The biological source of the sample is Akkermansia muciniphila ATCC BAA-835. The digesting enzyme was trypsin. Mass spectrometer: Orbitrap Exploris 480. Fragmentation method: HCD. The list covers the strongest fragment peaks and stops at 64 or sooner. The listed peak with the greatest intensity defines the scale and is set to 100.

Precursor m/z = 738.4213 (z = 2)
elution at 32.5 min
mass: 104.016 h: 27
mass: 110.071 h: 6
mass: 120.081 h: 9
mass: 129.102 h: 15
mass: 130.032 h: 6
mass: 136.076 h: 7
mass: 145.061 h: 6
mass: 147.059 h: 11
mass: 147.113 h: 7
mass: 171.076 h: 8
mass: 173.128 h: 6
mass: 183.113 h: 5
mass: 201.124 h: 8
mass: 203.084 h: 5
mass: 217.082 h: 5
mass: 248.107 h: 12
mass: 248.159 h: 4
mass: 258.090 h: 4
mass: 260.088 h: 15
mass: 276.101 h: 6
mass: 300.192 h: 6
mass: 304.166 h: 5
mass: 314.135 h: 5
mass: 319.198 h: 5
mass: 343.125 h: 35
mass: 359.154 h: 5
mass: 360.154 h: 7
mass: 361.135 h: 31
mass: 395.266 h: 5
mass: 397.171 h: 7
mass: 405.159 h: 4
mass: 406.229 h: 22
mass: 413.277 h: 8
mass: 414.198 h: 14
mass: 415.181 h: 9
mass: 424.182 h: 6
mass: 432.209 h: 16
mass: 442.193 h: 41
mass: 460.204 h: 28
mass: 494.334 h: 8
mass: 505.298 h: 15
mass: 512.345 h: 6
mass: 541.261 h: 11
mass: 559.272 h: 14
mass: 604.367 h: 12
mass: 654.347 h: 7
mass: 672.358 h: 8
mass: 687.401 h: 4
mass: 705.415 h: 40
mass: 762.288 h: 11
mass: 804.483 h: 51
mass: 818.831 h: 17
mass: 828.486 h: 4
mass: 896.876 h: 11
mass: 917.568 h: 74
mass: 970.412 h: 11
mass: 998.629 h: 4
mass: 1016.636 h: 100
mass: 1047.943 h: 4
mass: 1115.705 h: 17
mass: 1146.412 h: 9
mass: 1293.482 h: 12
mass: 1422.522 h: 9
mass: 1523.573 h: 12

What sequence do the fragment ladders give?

The precursor's neutral mass is 1474.828 Da, given m/z 738.4213 and charge 2+.

Stepping through the y ions from the C-terminus, beginning from water plus a proton (19.018):
y1 147.113: +128.095 = K
y2 248.159: +101.046 = T
y3 319.198: +71.039 = A
y4 406.229: +87.031 = S
y5 505.298: +99.069 = V
y6 604.367: +99.069 = V
y7 705.415: +101.048 = T
y8 804.483: +99.068 = V
y9 917.568: +113.085 = L/I
y10 1016.636: +99.068 = V
y11 1115.705: +99.069 = V
Going from the last y ion to the whole peptide (MH+): 360.13 = a gap that this step does not resolve

b ladder, starting at 1.007 for a proton, read from the N-terminus:
b2 145.061: +144.054 = a gap (could be G + S, in either order)
b3 260.088: +115.027 = D
b4 361.135: +101.047 = T
b5 460.204: +99.069 = V
b6 559.272: +99.068 = V
b7 672.358: +113.086 = L/I

These steps get as far as [144.054]DTVVLVTVVSATK, leaving the gaps open. Each L may be isoleucine.

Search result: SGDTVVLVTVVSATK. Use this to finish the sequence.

- SG: calculated 144.053, observed 144.054
Peptide mass: 1474.824 Da (calculated).

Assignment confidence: very strong
What each peak is:
- y1-H2O, 129.102
- b2, 145.061
- y1, 147.113
- int. TV-CO, 173.128
- int. TV-H2O, 183.113
- int. TV, 201.124
- int. DT, 217.082
- y2, 248.159
- b3, 260.088
- int. TVV, 300.192
- y3, 319.198
- b4-H2O, 343.125
- b4, 361.135
- y4, 406.229
- int. TVVL, 413.277
- a5, 432.209
- b5-H2O, 442.193
- b5, 460.204
- y5, 505.298
- b6-H2O, 541.261
- b6, 559.272
- y6, 604.367
- b7-H2O, 654.347
- b7, 672.358
- y7-H2O, 687.401
- y7, 705.415
- y8, 804.483
- y9, 917.568
- y10-H2O, 998.629
- y10, 1016.636
- y11, 1115.705